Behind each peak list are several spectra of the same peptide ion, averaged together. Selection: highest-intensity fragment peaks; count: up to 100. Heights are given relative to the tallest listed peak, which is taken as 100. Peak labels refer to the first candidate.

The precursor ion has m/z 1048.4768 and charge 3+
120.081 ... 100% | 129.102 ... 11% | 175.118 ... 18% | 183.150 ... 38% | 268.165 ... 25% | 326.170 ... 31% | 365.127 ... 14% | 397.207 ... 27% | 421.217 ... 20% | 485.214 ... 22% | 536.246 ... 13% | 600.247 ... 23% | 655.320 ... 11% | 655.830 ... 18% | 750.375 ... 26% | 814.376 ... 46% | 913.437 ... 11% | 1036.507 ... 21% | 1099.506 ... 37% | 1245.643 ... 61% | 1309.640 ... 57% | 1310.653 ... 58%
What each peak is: [(175.118, "y1 +R"), (485.214, "y3 +YM[Oxidation]"), (600.247, "y4 +D"), (814.376, "y6 +TL"), (913.437, "y7 +V"), (1099.506, "y9 +DA"), (1309.640, "y11 +PI"), (655.320, "y11^2"), (421.217, "y3-CH4SO"), (536.246, "y4-CH4SO"), (750.375, "y6-CH4SO"), (1245.643, "y11-CH4SO"), (268.165, "b3-H2O"), (326.170, "PID internal"), (365.127, "C[Carbamidomethyl]GF internal"), (397.207, "PIDA internal"), (120.081, "immonium F"), (1310.653, "y11 13C")]
Proposed peptides:
1. ATIANM[Oxidation]SPEYGATC[Carbamidomethyl]GFFPIDAVTLDYM[Oxidation]R: 90%
Mods: oxidation on M6, carbamidomethylation on C14 and oxidation on M27
Bond coverage: 7 of 27
Protein's organism: Escherichia coli

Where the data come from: Biological source: Escherichia coli. Which fragmentation method? HCD.